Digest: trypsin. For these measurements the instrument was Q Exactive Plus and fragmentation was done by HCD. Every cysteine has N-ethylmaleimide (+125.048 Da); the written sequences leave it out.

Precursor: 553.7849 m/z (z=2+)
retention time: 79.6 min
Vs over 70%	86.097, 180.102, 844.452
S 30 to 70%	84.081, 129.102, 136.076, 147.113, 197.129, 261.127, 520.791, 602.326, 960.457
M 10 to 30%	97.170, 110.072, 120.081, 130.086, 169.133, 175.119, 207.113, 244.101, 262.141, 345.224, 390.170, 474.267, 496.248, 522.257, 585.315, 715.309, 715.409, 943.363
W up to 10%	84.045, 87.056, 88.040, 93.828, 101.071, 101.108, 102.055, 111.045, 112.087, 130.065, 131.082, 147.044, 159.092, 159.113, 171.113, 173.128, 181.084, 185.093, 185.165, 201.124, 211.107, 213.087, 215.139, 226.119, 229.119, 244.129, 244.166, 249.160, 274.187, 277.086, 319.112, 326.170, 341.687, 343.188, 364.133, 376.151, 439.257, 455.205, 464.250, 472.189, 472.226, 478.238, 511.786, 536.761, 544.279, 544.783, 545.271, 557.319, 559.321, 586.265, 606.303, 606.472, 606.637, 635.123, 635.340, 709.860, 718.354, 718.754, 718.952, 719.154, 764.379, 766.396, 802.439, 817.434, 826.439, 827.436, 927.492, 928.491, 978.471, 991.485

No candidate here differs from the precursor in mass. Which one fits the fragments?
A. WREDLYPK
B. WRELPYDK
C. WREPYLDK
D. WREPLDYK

B, sequence WRELPYDK.

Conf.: 99%
Interpreted peaks: [(147.113, "y1"), (262.141, "y2"), (522.257, "y4"), (635.340, "y5"), (764.379, "y6"), (343.188, "b2"), (472.226, "b3"), (585.315, "b4"), (341.687, "b5^2"), (960.457, "b7"), (129.102, "y1-H2O"), (130.086, "y1-NH3"), (244.129, "y2-H2O"), (455.205, "b3-NH3"), (557.319, "a4"), (544.783, "precursor-H2O^2"), (545.271, "precursor-NH3^2"), (376.151, "PYD internal"), (84.045, "immonium E-H2O"), (84.081, "immonium K-NH3"), (86.097, "immonium L/I"), (88.040, "immonium D"), (101.108, "immonium K"), (102.055, "immonium E"), (112.087, "immonium R-NH3"), (136.076, "immonium Y"), (159.092, "immonium W")]
Probably mixed in: LM[+15.9949]ELQEAVR [z=2] - y1 175.119, b2 261.127, y2 274.187, y3 345.224, b3 390.170, y4 474.267, y5 602.326, y6 715.409, y7 844.452, y8 991.485